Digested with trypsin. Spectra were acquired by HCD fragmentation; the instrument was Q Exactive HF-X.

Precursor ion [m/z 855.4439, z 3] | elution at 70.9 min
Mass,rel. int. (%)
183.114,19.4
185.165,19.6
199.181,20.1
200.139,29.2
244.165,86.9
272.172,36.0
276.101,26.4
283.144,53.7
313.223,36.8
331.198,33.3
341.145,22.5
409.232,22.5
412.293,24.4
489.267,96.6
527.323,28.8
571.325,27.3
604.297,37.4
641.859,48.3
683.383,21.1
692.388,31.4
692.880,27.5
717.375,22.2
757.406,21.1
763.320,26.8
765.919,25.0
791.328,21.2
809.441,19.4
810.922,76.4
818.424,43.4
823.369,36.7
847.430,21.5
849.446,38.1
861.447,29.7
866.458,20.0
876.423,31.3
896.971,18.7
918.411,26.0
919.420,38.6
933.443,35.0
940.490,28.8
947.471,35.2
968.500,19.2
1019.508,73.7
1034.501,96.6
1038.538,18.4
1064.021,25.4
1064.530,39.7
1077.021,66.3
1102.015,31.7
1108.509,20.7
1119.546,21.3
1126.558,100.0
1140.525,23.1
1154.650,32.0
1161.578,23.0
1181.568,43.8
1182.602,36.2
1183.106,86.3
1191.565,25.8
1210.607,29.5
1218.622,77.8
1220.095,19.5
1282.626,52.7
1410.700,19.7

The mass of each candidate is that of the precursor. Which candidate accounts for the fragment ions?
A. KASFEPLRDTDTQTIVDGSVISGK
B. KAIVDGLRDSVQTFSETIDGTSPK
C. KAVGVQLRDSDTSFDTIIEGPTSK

Option: B; peptide: KAIVDGLRDSVQTFSETIDGTSPK. The matched b and y ions number 3 for A, 25 for B and 5 for C.

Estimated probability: 0.99
Annotation:
y21++: 1126.558
y5: 489.267
y10: 1034.501
y2: 244.165
y22++: 1183.106
y23++: 1218.622
y19++: 1019.508
y20++: 1077.021
y12: 1282.626
b12++: 641.859
y11: 1181.568
y8: 818.424
p-H2O+++: 849.446
y6: 604.297
b3: 313.223
y9: 947.471
y3: 331.198
b11: 1154.650
b13++: 692.388
b2: 200.139
b5: 527.323
b14++: 765.919
b4: 412.293
y7: 717.375
b13-H2O++: 683.383
b14-NH3++: 757.406
b15++: 809.441
b2-NH3: 183.114
b19++: 1038.538